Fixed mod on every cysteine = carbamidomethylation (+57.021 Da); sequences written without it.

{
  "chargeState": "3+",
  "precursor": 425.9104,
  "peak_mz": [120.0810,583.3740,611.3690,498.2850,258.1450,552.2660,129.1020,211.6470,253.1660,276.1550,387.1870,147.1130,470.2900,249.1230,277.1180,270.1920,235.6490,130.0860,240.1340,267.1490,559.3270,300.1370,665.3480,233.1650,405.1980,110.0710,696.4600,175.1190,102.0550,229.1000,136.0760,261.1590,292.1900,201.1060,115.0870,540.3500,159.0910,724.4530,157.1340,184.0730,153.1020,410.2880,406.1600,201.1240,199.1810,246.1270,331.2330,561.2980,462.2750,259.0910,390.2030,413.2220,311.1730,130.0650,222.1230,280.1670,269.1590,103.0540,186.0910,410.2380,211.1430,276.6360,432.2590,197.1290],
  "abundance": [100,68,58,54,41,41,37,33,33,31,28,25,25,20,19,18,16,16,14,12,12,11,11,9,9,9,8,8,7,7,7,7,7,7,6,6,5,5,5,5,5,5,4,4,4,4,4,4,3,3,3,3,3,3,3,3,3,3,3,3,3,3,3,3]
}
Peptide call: LRPMLIFEEK
Conf.: firm, 99%
Error: +2.9 ppm
Bonds covered: 7 of 9
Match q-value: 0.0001
Taxon: Neurospora crassa
Observed mass: 1274.709 Da
Order not fixed by the main ion series: L1-R2, P3-M4
Marked peaks: 102.0550 [imm. E], 120.0810 [imm. F], 129.1020 [y1-18], 130.0860 [y1-17], 147.1130 [y1], 175.1190 [b3-18(2+)], 201.1060 [PM-28 internal], 229.1000 [PM internal], 233.1650 [IF-28 internal], 249.1230 [FE-28 internal], 253.1660 [b2-17], 258.1450 [y2-18], 259.0910 [EE internal], 261.1590 [IF internal], 270.1920 [b2], 276.1550 [y2], 276.6360 [y4(2+)], 277.1180 [FE internal], 387.1870 [y3-18], 390.2030 [IFE internal], 405.1980 [y3], 406.1600 [FEE internal], 470.2900 [a4], 498.2850 [b4], 552.2660 [y4], 583.3740 [a5], 611.3690 [b5], 665.3480 [y5], 696.4600 [a6], 724.4530 [b6]

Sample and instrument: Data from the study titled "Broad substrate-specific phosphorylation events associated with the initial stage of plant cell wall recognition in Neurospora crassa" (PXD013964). The sample material stems from Neurospora crassa. Recorded for this sample: strain: FGSC 2489; genotype: wild type; medium: Vogel's salts, pre-grown on 2% sucrose; treatment: glucomannodextrins; dose: 2 mM; time: 2 minute. Enzymatic digestion was performed using trypsin. The measurements were made on Q Exactive.